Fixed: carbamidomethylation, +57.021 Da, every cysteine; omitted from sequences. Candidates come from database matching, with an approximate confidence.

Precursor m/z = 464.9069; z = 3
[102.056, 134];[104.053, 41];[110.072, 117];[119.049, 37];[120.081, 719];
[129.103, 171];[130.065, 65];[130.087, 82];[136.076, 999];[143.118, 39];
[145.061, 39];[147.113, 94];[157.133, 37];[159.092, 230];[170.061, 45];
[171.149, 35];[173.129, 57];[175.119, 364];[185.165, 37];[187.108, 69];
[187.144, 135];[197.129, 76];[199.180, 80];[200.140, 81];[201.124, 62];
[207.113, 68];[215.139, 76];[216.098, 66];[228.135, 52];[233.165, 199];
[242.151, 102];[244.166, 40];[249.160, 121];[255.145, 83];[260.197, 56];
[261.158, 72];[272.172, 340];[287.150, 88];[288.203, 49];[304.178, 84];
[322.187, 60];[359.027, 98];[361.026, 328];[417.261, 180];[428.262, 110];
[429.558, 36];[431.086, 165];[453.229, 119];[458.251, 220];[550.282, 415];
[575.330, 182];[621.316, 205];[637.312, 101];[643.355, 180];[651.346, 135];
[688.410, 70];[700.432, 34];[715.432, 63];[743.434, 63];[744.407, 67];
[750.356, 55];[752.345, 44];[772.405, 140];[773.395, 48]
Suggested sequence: FRIPEEYWPR
Assignment confidence: 99%
Monoisotopic mass: 1391.6986 Da | Cleavages seen: 7 of 9 | Protein: Trypanothione synthetase, putative (30M24.395, Q586P2) | Residues: 298-307 | Species: Trypanosoma brucei
Fragment ions:
[102.056, 134] E immonium;[104.053, 41] unknown;[110.072, 117] unknown;[119.049, 37] unknown;[120.081, 719] F immonium;
[129.103, 171] unknown;[130.065, 65] unknown;[130.087, 82] unknown;[136.076, 999] Y immonium;[143.118, 39] unknown;
[145.061, 39] unknown;[147.113, 94] unknown;[157.133, 37] unknown;[159.092, 230] W immonium;[170.061, 45] unknown;
[171.149, 35] unknown;[173.129, 57] unknown;[175.119, 364] y1;[185.165, 37] unknown;[187.108, 69] unknown;
[187.144, 135] unknown;[197.129, 76] unknown;[199.180, 80] unknown;[200.140, 81] unknown;[201.124, 62] unknown;
[207.113, 68] unknown;[215.139, 76] unknown;[216.098, 66] unknown;[228.135, 52] unknown;[233.165, 199] unknown;
[242.151, 102] unknown;[244.166, 40] unknown;[249.160, 121] unknown;[255.145, 83] y2-NH3;[260.197, 56] unknown;
[261.158, 72] unknown;[272.172, 340] y2;[287.150, 88] b2-NH3;[288.203, 49] unknown;[304.178, 84] b2;
[322.187, 60] b5++;[359.027, 98] unknown;[361.026, 328] unknown;[417.261, 180] b3;[428.262, 110] unknown;
[429.558, 36] unknown;[431.086, 165] unknown;[453.229, 119] unknown;[458.251, 220] y3;[550.282, 415] unknown;
[575.330, 182] unknown;[621.316, 205] y4;[637.312, 101] unknown;[643.355, 180] b5;[651.346, 135] unknown;
[688.410, 70] unknown;[700.432, 34] unknown;[715.432, 63] unknown;[743.434, 63] unknown;[744.407, 67] a6;
[750.356, 55] y5;[752.345, 44] unknown;[772.405, 140] b6;[773.395, 48] unknown

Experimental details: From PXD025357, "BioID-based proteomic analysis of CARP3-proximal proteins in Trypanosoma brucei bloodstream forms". Sample origin: Trypanosoma brucei. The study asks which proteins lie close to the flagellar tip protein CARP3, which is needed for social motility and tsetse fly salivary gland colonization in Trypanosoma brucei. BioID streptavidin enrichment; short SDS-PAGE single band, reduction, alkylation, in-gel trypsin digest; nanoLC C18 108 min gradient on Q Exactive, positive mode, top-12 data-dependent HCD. Conditions of this sample: material: cells; time: bloodstream form. The protease here was trypsin. Instrument used: Q Exactive. Where isotope peaks gave a fragment's charge, it was converted to its singly charged m/z.